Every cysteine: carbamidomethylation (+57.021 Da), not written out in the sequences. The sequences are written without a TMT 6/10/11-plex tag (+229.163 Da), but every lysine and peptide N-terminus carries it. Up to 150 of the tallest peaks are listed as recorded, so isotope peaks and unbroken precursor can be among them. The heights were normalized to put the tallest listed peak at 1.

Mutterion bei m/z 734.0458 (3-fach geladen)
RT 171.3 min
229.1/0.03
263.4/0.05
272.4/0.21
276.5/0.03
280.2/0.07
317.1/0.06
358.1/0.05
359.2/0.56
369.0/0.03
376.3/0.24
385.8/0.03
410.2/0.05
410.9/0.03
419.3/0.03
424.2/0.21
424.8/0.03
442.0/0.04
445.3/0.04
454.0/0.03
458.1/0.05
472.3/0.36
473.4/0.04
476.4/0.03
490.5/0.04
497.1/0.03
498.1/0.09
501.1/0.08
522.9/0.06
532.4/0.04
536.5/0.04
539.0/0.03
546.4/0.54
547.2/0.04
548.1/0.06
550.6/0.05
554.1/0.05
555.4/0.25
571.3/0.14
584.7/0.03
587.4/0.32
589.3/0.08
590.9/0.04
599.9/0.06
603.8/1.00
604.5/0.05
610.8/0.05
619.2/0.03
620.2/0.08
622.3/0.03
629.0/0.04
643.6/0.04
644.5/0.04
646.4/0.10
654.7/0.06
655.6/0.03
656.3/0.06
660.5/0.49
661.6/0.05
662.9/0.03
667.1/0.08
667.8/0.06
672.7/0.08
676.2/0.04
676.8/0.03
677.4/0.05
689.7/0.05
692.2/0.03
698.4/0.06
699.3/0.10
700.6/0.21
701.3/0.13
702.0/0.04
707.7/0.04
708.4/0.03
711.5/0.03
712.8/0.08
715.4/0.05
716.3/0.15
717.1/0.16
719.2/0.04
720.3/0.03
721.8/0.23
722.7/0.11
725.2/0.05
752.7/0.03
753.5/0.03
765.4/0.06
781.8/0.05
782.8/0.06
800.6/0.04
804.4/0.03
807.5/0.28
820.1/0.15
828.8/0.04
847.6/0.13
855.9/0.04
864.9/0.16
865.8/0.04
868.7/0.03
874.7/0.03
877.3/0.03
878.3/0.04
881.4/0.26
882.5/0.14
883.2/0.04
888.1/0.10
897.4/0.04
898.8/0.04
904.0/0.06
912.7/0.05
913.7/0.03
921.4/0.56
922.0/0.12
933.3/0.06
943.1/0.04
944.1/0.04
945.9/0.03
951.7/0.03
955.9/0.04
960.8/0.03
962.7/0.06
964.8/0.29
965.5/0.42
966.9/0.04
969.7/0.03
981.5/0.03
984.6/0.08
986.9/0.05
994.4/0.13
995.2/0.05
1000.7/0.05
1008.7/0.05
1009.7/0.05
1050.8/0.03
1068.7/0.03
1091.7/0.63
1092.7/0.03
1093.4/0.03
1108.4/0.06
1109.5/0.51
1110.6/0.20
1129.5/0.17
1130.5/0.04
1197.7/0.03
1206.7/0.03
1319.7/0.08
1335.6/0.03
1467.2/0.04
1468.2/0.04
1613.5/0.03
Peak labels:
272.4: y2
359.2: y3 or b1
424.2: b5^2+
472.3: y4
473.4: y4 isotope
498.1: y8^2+
546.4: y9^2+
555.4: b7^2+
571.3: b3
587.4: y5
603.8: y10^2+ or b8^2+
660.5: b9^2+
700.6: b4
716.3: y6-H2O
807.5: b11^2+
847.6: b5
864.9: b12^2+
881.4: y7
882.5: y7 isotope
921.4: y15^2+ or b13^2+
965.5: b14^2+
994.4: y8 or b6
1091.7: y9
1092.7: y9 isotope
1109.5: b7
1110.6: b7 isotope
1319.7: b9
Peptide matches:
  EVLEM[Oxidation]FDPLFFDISPR [almost certain, 99%]
Calculated monoisotopic mass: 2199.1125 Da
Precursor mass error: +1.4 ppm
Bonds covered: 9 of 15
Precursor neutral mass: 2199.116 Da
Stretches of unproven order: E1-L3, F6-D7, I13-S14, P15-R16

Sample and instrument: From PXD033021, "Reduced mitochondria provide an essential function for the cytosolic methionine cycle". The sample derives from Paratrimastix pyriformis. Experimental condition: material: cells; tmt channels: differential centrifugation subcellular fractions (LOPIT). Digestion: trypsin. Setup: Orbitrap Fusion, CID. Fragment masses are of low resolution, good to about 0.5 m/z.